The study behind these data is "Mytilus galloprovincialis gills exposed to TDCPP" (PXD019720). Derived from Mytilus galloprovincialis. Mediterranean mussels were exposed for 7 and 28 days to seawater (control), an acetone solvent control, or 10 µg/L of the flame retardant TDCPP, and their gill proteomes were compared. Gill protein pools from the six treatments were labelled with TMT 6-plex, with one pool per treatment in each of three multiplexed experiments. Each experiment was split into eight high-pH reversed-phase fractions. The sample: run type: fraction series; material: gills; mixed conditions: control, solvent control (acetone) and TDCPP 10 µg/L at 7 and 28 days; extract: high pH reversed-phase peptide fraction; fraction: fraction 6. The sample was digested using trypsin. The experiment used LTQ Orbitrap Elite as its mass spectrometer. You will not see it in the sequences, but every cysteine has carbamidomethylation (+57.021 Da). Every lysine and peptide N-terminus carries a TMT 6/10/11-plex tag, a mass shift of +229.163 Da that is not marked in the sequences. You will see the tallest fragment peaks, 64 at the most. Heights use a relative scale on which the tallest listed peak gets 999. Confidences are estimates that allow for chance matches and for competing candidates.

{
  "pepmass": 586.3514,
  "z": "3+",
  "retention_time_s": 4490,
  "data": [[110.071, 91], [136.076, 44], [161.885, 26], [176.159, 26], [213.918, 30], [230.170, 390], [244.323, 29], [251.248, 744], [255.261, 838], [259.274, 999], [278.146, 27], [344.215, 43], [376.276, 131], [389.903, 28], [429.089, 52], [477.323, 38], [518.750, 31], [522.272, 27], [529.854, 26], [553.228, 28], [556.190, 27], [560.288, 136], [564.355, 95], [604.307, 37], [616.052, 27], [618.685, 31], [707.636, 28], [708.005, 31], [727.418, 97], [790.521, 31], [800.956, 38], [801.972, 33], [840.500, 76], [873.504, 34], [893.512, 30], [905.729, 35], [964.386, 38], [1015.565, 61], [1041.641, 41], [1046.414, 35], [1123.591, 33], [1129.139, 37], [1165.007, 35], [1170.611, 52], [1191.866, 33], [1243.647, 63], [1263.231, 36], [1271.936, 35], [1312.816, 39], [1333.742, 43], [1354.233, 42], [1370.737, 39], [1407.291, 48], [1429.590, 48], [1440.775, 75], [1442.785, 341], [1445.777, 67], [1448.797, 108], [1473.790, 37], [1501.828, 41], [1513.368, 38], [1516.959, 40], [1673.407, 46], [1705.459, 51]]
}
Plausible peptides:
1. NTDKLYSTK (highly likely)
Modified residues: only the fixed ones
Calculated mass: 1756.0339 Da
Cleavages seen: 7 of 8
Organism: Mytilus galloprovincialis
Observed mass: 1756.032 Da
Fragment ions:
  230.170 whole tag
  560.288 b3
  376.276 y1
  727.418 y4
  564.355 y3
  840.500 y5
  136.076 Y immonium
  344.215 b1
  477.323 y2